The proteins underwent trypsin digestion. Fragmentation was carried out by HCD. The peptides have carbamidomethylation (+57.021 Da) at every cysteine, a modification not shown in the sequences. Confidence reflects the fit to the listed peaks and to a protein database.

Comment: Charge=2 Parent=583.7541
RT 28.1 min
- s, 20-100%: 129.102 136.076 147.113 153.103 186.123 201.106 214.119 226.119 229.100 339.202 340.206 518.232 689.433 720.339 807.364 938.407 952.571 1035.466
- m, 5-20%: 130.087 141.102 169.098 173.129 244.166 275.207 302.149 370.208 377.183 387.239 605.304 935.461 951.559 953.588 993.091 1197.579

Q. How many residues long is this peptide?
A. Peptide length = 10 residues.

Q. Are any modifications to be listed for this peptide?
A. No modifications to list.

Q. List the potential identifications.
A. MPMSDEMLGR
Confidence: 99%

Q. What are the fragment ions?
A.
ion	m/z
a2	201.106
b2	229.100
y9²⁺	518.232
y5	605.304
y6	720.339
y7	807.364
y8	938.407
y9	1035.466

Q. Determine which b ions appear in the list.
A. b2.

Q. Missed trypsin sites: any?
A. None were missed.

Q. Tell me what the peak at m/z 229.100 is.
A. At m/z 229.100: b2, corresponding to the first 2 residues (MP), charge 1+.

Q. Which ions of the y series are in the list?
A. y5, y6, y7, y8 and y9.